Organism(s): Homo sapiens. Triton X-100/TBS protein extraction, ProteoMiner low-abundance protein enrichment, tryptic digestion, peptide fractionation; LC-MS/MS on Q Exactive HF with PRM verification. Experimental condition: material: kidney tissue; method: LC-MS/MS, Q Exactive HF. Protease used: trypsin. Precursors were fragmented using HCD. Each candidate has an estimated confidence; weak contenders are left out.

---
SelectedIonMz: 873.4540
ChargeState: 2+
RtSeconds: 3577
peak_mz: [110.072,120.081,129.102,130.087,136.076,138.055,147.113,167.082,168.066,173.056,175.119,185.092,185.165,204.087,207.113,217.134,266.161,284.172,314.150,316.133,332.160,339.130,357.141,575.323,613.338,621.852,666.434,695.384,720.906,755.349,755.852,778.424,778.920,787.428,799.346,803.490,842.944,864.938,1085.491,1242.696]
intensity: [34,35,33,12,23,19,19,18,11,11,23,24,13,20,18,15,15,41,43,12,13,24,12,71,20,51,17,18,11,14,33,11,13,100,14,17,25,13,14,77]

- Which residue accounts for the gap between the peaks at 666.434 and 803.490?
  The distance between the peaks is 137.056, which fits the residue mass of histidine (H), 137.059.

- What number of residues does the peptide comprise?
  The peptide is 15 residues long.

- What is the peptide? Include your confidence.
  [+43.0058]-EPSFPDVQHGVLIHK, 99%

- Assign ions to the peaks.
  147.113 is y1 +K, 284.172 is y2 +H, 666.434 is y6, 803.490 is y7 +H, 1242.696 is y11, 621.852 is y11 2+, 695.384 is y12 2+ +F, 787.428 is y14 2+ +PS, 173.056 is b1 +[+43.0058]-E, 357.141 is b3 +PS, 129.102 is y1-H2O, 130.087 is y1-NH3, 266.161 is y2-H2O, 613.338 is y11-NH3 2+, 778.424 is y14-H2O 2+, 778.920 is y14-NH3 2+, 339.130 is b3-H2O, 864.938 is p-NH3 2+, 167.082 is internal-PS-H2O, 185.092 is internal-PS, 314.150 is internal-PSF-H2O, 332.160 is internal-PSF, 110.072 is immonium H, 120.081 is immonium F